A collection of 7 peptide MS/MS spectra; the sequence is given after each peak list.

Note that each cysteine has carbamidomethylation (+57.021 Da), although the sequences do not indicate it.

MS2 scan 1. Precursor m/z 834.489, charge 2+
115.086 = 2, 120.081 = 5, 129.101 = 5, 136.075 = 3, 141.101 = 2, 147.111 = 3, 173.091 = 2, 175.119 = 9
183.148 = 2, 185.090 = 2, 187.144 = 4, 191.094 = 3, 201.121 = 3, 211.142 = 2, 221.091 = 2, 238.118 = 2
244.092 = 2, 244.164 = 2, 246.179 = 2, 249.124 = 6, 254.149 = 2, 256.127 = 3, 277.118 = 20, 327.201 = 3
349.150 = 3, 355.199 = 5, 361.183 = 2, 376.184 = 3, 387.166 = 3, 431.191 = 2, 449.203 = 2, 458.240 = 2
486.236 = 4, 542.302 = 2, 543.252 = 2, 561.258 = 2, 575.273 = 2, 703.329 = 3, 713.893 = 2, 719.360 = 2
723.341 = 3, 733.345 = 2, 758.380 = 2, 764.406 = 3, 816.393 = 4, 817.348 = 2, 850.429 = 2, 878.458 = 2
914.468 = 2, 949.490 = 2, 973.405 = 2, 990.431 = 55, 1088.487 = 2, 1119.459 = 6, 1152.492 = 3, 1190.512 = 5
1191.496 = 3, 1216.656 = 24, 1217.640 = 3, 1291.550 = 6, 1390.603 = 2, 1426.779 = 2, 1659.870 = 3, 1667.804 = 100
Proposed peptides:
- KLPLPGIANPNAVAHR [probable, 90%]
Chemical formula: C75H126N24O19; Protein's organism: Streptomyces rimosus; Order taken from the database: K1-L2, P3-L4, P5-I7, P10-H15
Explained peaks: y1 = 175.119; y7 = 764.406; y8 = 878.458; y9 = 949.490; y12 = 1216.656; y14 = 1426.779; y14²⁺ = 713.893

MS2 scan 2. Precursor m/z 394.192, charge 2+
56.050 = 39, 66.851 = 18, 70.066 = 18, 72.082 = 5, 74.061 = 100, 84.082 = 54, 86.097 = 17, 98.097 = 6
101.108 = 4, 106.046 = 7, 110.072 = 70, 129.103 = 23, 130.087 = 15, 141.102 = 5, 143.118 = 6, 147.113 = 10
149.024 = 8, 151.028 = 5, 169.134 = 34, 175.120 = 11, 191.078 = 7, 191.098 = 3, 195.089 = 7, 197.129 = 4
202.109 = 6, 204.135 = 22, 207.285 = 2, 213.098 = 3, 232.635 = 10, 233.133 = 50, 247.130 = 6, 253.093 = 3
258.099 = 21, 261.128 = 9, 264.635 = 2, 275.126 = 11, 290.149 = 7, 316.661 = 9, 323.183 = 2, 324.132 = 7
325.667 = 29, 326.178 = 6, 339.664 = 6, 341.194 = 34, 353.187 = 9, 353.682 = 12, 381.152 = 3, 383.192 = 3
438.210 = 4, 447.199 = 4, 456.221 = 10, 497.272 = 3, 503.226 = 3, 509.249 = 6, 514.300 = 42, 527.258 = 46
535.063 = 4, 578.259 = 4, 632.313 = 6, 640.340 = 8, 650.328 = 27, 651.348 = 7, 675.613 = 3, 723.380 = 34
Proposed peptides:
- M[+15.9949]LADHGK [confident, 99%]
Chemical formula: C32H54N10O11S; Protein's organism: Streptomyces rimosus; Order taken from the database: none
Explained peaks: y1 = 147.113; y2 = 204.135; y3 = 341.194; y4 = 456.221; y5 = 527.258; y6 = 640.340; b2 = 261.128; y1-H2O = 129.103; y1-NH3 = 130.087; y3-H2O = 323.183; y4-H2O = 438.210; y5-H2O = 509.249; b2-CH4SO = 197.129; b4-CH4SO = 383.192; a2 = 233.133; internal ADH = 324.132; internal ADHG = 381.152; imm. K-NH3 = 84.082; imm. L/I = 86.097; imm. K = 101.108; imm. H = 110.072

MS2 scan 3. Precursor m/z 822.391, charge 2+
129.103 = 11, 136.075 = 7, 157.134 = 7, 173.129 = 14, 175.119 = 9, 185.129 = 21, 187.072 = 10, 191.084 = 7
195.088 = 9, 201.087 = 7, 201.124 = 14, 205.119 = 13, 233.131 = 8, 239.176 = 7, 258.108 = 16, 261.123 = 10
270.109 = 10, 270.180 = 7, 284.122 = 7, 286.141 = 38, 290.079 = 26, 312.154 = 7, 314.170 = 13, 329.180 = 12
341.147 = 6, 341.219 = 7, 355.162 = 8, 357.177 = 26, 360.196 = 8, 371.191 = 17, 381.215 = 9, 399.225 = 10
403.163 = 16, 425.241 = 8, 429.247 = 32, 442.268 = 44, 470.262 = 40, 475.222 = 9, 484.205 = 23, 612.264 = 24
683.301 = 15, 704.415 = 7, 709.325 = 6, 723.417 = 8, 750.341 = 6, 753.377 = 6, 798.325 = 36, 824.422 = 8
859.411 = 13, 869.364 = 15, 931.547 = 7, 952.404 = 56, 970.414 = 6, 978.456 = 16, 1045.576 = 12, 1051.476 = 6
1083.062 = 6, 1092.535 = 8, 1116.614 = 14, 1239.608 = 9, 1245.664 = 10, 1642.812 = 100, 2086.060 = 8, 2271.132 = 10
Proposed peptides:
- LAEGVPDAAEQADATVS [probable, 90%]
Chemical formula: C68H110N18O29; Protein's organism: Streptomyces rimosus; Order taken from the database: L1-A2, P6-A8, E10-T15, V16-S17
Explained peaks: y2 = 205.119; b2 = 185.129; b3 = 314.170; b4 = 371.191; b5 = 470.262; b8 = 753.377; b9 = 824.422; a2 = 157.134; a5 = 442.268

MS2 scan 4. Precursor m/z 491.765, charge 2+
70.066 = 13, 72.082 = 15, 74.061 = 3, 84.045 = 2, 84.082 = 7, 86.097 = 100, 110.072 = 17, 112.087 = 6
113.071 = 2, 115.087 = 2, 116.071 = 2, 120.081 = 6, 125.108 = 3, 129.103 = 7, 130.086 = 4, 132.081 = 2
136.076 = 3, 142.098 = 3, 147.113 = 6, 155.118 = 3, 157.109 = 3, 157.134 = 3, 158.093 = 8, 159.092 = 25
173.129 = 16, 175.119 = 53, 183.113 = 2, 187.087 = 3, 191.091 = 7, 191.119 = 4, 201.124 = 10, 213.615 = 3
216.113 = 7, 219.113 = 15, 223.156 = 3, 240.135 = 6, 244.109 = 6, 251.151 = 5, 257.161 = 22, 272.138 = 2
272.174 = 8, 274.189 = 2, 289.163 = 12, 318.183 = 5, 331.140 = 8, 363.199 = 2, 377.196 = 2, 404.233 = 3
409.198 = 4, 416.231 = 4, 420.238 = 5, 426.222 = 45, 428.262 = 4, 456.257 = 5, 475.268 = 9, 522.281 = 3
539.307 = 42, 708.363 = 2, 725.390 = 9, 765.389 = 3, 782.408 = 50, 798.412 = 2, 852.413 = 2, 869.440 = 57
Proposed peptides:
- LSGWLHNR [confident, 99%]
Chemical formula: C44H67N15O11; Protein's organism: Streptomyces rimosus; Order taken from the database: none
Explained peaks: y1 = 175.119; y2 = 289.163; y3 = 426.222; y4 = 539.307; y5 = 725.390; y5²⁺ = 363.199; y6 = 782.408; y7 = 869.440; b2 = 201.124; y1-H2O = 157.109; y1-NH3 = 158.093; y2-NH3 = 272.138; y3-NH3 = 409.198; y4-NH3 = 522.281; y5-NH3 = 708.363; y7-NH3 = 852.413; b2-H2O = 183.113; b3-H2O = 240.135; a2 = 173.129; internal GW-CO = 216.113; internal LH-CO = 223.156; internal GW = 244.109; internal LH = 251.151; internal SGW = 331.140; imm. L/I = 86.097; imm. H = 110.072; imm. R-NH3 = 112.087; imm. W = 159.092

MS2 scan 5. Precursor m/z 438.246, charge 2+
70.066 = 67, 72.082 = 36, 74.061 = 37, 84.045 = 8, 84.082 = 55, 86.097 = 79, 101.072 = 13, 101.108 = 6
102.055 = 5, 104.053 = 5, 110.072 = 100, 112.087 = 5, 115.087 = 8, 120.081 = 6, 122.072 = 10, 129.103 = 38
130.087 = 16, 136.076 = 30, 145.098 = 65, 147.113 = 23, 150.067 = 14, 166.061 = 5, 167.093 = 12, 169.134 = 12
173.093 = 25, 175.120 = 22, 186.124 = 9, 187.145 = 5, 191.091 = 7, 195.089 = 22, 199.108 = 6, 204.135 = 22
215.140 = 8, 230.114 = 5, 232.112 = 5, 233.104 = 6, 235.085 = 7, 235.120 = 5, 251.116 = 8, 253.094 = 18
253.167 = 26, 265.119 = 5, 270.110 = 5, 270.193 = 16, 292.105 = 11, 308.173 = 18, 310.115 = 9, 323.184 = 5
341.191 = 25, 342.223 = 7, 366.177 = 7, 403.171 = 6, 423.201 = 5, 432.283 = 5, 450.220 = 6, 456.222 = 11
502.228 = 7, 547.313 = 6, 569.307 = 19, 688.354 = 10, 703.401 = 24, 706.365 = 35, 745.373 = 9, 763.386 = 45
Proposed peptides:
- TAGVDTALK [confident, 99%]
Chemical formula: C37H66N10O14; Protein's organism: Streptomyces rimosus; Order taken from the database: T1-A2, T6-L8
Explained peaks: y1 = 147.113; y4 = 432.283; y5 = 547.313; y7 = 703.401; b2 = 173.093; b3 = 230.114; y1-H2O = 129.103; y1-NH3 = 130.087; a1 = 74.061; a2 = 145.098; imm. V = 72.082; imm. K-NH3 = 84.082; imm. L/I = 86.097; imm. K = 101.108

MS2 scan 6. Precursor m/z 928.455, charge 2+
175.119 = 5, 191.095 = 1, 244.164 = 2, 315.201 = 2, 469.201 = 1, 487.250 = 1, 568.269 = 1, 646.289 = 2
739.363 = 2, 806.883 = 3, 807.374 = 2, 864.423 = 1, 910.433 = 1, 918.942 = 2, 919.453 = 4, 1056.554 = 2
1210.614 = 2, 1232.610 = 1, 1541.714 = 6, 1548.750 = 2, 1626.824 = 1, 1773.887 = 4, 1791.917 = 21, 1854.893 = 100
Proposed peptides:
- RENM[+15.9949]VPGVIYGHGDAPK [probable, 90%]
Chemical formula: C80H126N24O25S; Protein's organism: Streptomyces rimosus; Order taken from the database: R1-V5, P6-G7, V8-G11, G13-D14, P16-K17
Explained peaks: y2 = 244.164; y3 = 315.201; y5 = 487.250; y10 = 1056.554; y12 = 1210.614; b5 = 646.289; b11 = 1232.610; b14 = 1541.714; b15²⁺ = 806.883; b15-CH4SO = 1548.750; precursor-H2O²⁺ = 919.453

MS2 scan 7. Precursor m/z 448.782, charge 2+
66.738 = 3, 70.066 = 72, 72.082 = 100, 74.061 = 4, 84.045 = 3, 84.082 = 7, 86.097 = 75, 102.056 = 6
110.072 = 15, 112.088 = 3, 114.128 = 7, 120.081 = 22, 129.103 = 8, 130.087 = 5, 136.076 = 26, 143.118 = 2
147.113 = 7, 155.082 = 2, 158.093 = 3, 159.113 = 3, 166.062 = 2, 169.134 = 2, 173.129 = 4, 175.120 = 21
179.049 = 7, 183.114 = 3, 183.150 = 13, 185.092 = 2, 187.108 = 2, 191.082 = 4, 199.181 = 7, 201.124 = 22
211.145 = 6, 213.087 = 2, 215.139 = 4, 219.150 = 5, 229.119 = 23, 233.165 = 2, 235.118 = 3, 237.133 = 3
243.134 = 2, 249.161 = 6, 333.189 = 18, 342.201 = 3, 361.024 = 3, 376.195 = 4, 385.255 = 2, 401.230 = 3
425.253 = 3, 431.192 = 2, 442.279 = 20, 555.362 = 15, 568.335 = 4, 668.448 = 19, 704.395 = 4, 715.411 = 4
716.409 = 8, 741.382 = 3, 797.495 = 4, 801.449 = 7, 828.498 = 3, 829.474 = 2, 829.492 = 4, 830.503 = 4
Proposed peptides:
- VELIGPLR [confident, 99%]
Chemical formula: C41H73N11O11; Protein's organism: Streptomyces rimosus; Order taken from the database: P6-L7
Explained peaks: y1 = 175.120; y3 = 385.255; y4 = 442.279; y5 = 555.362; y6 = 668.448; y7 = 797.495; b2 = 229.119; b3 = 342.201; y1-NH3 = 158.093; y4-NH3 = 425.253; a2 = 201.124; internal GP = 155.082; internal PL-CO = 183.150; internal PL = 211.145; internal EL-CO = 215.139; internal EL = 243.134; imm. P = 70.066; imm. V = 72.082; imm. E-H2O = 84.045; imm. L/I = 86.097; imm. E = 102.056; imm. R-NH3 = 112.088

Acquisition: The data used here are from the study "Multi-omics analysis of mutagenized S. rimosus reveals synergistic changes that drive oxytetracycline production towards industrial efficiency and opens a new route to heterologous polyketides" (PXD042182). The sample was obtained from Streptomyces rimosus subsp. rimosus. Enzyme used for proteolysis: trypsin. The instrument used was Q Exactive HF. Where isotope peaks gave a fragment's charge, it was converted to its singly charged m/z.